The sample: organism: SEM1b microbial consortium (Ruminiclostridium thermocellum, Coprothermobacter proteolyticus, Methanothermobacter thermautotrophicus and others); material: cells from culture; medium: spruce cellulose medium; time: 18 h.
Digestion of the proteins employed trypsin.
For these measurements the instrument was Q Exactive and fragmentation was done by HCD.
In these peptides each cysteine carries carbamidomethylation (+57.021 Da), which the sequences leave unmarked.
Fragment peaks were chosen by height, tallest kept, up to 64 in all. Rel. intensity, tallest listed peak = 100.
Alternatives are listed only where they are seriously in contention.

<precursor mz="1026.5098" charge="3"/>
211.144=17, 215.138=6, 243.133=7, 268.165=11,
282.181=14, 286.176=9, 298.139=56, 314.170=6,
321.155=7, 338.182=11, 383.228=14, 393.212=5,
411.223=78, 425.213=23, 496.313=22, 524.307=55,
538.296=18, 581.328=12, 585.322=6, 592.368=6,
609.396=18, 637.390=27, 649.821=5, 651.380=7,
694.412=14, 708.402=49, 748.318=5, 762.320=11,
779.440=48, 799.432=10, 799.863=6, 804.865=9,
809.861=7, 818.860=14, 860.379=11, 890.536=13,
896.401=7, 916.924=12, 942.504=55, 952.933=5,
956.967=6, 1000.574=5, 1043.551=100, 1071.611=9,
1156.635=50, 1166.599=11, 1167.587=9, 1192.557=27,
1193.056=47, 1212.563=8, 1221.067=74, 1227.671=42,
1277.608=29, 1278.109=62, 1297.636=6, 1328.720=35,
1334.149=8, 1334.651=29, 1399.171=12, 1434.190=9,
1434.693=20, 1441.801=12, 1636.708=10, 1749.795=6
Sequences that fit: {"LPAELLGPVCDMCSALTAITYAGILSYR with a sodium ion in place of a proton (+21.982 Da) (unlocalised)": 0.90}
From protein: 5,10-methenyltetrahydromethanopterin hydrogenase (hmd, O27211); Taxon: Methanothermobacter thermautotrophicus; Observed mass: 3076.508 Da
Peaks accounted for:
ion	m/z
b2	211.144
int LT	215.138
int EL	243.133
int LGP	268.165
b3	282.181
int ALT	286.176
int PAE	298.139
int AEL	314.170
y2-NH3	321.155
y2	338.182
a4	383.228
b4-H2O	393.212
b4	411.223
y3	425.213
a5	496.313
b5	524.307
y4	538.296
int PAELLG	581.328
a6	609.396
b6	637.390
y5	651.380
b7	694.412
y6	708.402
y7	779.440
b9	890.536
y8	942.504
y9	1043.551
y10	1156.635
y21²⁺	1192.557
y21²⁺ iso1	1193.056
y22²⁺	1221.067
y11	1227.671
y23²⁺	1277.608
y23²⁺ iso1	1278.109
y12	1328.720
y24²⁺	1334.149
y26²⁺	1434.190
y26²⁺ iso1	1434.693
y13	1441.801
b15	1636.708
b16	1749.795